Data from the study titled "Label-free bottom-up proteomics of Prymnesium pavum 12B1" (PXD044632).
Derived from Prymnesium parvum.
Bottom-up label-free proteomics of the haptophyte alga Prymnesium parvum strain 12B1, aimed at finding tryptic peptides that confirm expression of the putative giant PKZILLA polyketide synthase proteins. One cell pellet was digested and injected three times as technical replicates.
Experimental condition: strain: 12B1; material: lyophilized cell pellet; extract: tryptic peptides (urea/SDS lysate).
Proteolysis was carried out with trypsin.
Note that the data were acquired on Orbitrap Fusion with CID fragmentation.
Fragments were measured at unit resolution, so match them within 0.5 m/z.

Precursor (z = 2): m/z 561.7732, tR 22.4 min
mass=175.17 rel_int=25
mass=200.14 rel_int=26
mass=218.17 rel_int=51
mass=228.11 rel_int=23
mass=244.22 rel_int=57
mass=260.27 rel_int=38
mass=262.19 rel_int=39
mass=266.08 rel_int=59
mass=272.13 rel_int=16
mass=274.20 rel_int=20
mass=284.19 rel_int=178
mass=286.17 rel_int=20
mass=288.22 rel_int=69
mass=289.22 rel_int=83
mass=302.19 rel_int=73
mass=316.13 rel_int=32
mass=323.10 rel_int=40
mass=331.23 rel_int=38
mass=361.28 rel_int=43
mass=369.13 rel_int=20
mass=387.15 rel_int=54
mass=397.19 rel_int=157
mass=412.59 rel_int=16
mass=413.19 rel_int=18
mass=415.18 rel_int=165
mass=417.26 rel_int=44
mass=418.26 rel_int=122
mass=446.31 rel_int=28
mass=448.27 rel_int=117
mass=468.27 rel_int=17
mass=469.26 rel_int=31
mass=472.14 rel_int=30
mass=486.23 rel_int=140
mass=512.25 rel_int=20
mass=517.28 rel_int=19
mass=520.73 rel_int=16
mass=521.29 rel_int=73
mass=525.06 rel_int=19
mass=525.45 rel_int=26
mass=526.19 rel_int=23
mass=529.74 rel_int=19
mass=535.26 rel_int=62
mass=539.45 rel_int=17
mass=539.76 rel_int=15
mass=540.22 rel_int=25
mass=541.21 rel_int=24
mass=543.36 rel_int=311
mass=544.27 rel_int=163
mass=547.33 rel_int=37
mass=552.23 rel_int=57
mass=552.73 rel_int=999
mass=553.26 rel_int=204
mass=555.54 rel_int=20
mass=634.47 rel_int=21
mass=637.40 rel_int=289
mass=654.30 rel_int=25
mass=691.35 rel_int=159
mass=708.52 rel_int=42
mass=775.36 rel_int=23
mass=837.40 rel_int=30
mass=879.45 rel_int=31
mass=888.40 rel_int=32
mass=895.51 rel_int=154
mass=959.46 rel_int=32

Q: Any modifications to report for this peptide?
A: Yes, record oxidation on M4.

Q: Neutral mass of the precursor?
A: Multiplying (m/z − 1.00728) by 2 gives a neutral mass of 1121.532 Da.

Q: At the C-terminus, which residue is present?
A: Lysine, symbol K.

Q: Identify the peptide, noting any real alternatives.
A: QVGM[Oxidation]GSTDIAK (99%)

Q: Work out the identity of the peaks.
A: 218.17 -> y2, 228.11 -> b2, 331.23 -> y3, 415.18 -> b4-NH3, 446.31 -> y4, 448.27 -> y9++, 472.14 -> b5-NH3, 547.33 -> y5, 552.73 -> p-H2O++, 634.47 -> y6, 691.35 -> y7, 775.36 -> b8-NH3, 888.40 -> b9-NH3, 895.51 -> y9, 959.46 -> b10-NH3